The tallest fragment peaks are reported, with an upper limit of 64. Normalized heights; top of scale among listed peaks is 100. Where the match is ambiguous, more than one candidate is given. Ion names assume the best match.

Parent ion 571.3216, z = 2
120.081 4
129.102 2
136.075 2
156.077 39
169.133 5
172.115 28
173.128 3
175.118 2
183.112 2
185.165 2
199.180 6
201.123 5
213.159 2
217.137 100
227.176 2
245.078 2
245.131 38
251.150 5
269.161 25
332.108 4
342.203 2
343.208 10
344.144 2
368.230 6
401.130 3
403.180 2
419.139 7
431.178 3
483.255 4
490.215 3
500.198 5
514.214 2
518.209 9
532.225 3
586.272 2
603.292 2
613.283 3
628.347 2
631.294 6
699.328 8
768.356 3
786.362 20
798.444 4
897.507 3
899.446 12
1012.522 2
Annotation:
175.118  y1+ +R
343.208  y3+ +PA
628.347  y6+ +AVD
798.444  y8+ +GI
897.507  y9+ +V
245.131  b2+ +FP
217.137  a2+
120.081  immonium F
Leading candidate: FPVGIAVDPAR
Estimated confidence: probable, 95%
Not ruled out: none
Calculated monoisotopic mass: 1140.6291 Da; Error: -0.4 ppm; Explained intensity: 40%; Backbone bonds with an ion: 5 of 10; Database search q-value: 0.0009; Protein match: Low-density lipoprotein receptor-related protein 2 (Lrp2, A2ARV4); Location: 1873-1883; Observed mass: 1140.629 Da

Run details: The sample is from Mus musculus. The sample: material: kidney mitochondrial membranes; genotype: Ndufs4 knockout (-/-); health: Leigh syndrome model; time: age 4-5 weeks. The proteins were cleaved with trypsin. The spectra come from Q Exactive HF, and fragmentation was by HCD.